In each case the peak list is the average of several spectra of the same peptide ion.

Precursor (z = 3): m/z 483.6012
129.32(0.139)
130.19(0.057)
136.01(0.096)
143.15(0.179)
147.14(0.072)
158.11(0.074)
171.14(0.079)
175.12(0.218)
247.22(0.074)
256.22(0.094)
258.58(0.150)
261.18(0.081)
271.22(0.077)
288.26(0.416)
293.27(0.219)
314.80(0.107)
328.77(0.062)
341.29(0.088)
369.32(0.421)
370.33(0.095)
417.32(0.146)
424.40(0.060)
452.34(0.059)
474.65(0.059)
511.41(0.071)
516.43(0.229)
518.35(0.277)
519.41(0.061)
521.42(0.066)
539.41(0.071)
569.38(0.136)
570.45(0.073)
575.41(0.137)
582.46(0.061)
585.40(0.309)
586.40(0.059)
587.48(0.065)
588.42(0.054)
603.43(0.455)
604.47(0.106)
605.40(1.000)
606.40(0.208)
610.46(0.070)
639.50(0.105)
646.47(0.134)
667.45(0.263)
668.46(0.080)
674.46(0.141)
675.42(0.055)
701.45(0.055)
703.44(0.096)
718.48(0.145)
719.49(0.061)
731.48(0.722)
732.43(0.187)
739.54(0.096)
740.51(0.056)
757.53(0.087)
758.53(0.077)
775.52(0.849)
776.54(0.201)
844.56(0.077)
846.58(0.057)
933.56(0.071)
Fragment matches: {"y1 +R": 175.12, "y2 +L": 288.26, "y3 +E": 417.32, "y4 +T": 518.35, "y5 +S": 605.40, "y6 +L": 718.48, "y7 +G": 775.52, "y8 +A": 846.58, "y9 +S": 933.56, "b2 +RV": 256.22, "b3 +L": 369.32, "b4 +M(ox)": 516.43, "b5 +S": 603.43, "b6 +A": 674.46, "b7 +G": 731.48, "b8 +L": 844.56, "y2-NH3": 271.22, "y5-H2O": 587.48, "y6-NH3": 701.45, "y7-H2O": 757.53, "b5-H2O": 585.40, "b6-H2O^2": 328.77, "a3": 341.29, "a5": 575.41, "b3 isotope": 370.33, "y4 isotope": 519.41, "b5 isotope": 604.47, "y5 isotope": 606.40, "b6 isotope": 675.42, "y6 isotope": 719.49, "b7 isotope": 732.43, "y7 isotope": 776.54}
ID: RVLM(ox)SAGLSTELR
Reliability: secure
Stretches of unproven order: R1-V2

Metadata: The biological source of the sample is Zea mays. The spectra were recorded with HCD fragmentation. Fragment tolerance: 0.5 m/z.